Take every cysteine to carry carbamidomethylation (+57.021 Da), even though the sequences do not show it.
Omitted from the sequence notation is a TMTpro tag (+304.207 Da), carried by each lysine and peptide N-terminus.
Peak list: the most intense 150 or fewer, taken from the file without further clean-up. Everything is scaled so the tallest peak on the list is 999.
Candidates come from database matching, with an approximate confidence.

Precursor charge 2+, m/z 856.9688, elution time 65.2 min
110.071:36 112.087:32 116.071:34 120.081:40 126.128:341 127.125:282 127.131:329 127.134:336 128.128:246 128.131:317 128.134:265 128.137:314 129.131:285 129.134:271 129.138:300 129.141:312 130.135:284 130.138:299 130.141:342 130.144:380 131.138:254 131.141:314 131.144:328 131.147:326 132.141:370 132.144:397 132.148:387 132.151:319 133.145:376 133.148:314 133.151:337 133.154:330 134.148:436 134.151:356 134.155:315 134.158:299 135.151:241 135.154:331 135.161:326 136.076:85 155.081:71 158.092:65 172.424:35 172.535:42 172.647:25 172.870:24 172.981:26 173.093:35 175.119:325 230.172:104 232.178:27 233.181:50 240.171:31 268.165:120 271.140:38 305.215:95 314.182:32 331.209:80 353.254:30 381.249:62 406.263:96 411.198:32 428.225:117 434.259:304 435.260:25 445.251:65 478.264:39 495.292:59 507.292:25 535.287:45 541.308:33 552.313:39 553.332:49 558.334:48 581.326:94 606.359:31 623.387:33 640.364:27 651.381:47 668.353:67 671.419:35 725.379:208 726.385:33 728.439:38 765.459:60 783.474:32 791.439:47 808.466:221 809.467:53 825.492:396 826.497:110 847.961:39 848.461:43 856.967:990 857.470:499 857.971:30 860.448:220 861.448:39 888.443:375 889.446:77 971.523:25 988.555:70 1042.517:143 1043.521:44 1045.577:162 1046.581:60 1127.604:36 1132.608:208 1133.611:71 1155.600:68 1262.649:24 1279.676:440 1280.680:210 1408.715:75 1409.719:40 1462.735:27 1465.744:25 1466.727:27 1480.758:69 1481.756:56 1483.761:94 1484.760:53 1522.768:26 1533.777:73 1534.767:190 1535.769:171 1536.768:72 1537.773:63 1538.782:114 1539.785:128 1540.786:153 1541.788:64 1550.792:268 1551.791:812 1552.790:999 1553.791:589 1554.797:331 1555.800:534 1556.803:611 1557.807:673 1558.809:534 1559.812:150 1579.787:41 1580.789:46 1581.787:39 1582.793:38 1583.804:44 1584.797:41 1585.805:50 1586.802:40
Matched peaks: 112.087 R-NH3 immonium | 120.081 F immonium | 126.128 tag reporter | 127.125 tag reporter | 127.131 tag reporter | 127.134 tag reporter | 128.128 tag reporter | 128.131 tag reporter | 128.134 tag reporter | 128.137 tag reporter | 129.131 tag reporter | 129.134 tag reporter | 129.138 tag reporter | 129.141 tag reporter | 130.135 tag reporter | 130.138 tag reporter | 130.141 tag reporter | 130.144 tag reporter | 131.138 tag reporter | 131.141 tag reporter | 131.144 tag reporter | 131.147 tag reporter | 132.141 tag reporter | 132.144 tag reporter | 132.148 tag reporter | 132.151 tag reporter | 133.145 tag reporter | 133.148 tag reporter | 133.151 tag reporter | 133.154 tag reporter | 134.148 tag reporter | 134.151 tag reporter | 134.155 tag reporter | 134.158 tag reporter | 135.151 tag reporter | 135.154 tag reporter | 135.161 tag reporter | 136.076 Y immonium | 158.092 y1-NH3 | 175.119 y1 | 268.165 internal-PGL | 271.140 internal-NGV | 305.215 cleaved tag | 314.182 y3-NH3 | 331.209 y3 | 381.249 internal-PGLL | 406.263 a1 | 428.225 y4-NH3 | 434.259 b1 | 435.260 b1 M+1 | 445.251 y4 | 495.292 internal-PGLLN | 541.308 y5-NH3 | 552.313 internal-PGLLNG | 553.332 a2 | 558.334 y5 | 581.326 b2 | 640.364 a3 | 668.353 b3 | 671.419 y6 | 725.379 b4 | 726.385 b4 M+1 | 728.439 y7 | 808.466 y8-NH3 | 809.467 y8-NH3 M+1 | 825.492 y8 | 826.497 y8 M+1 | 847.961 prec-H2O++ | 848.461 prec-H2O++ M+1 | 856.967 prec++ | 857.470 prec++ M+1 | 857.971 prec++ M+2 | 860.448 a5 | 861.448 a5 M+1 | 888.443 b5 | 889.446 b5 M+1 | 971.523 y9-NH3 | 988.555 y9 | 1042.517 b7 | 1043.521 b7 M+1 | 1045.577 y10 | 1046.581 y10 M+1 | 1127.604 a8 | 1132.608 y11 | 1133.611 y11 M+1 | 1155.600 b8 | 1262.649 y12-NH3 | 1279.676 y12 | 1280.680 y12 M+1
Potential peptides:
- EFSGYPGLLNGVR | 99%
PTMs: only the fixed ones | Molecular formula: C72[13C]7H122N18[15N]2O22 | Calculated mass: 1711.9218 Da | Precursor error: +0.7 ppm | Intensity explained: 69% | Bond coverage: 11 of 12 | Protein's organism: Homo sapiens | Observed mass: 1711.923 Da | Residues the ladder does not order: G11-V12

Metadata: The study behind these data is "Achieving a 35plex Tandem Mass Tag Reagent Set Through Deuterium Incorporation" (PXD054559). The sample was sourced from Homo sapiens. Conditions of this sample: material: cells. Digestion protease: trypsin. Fragmentation type: HCD.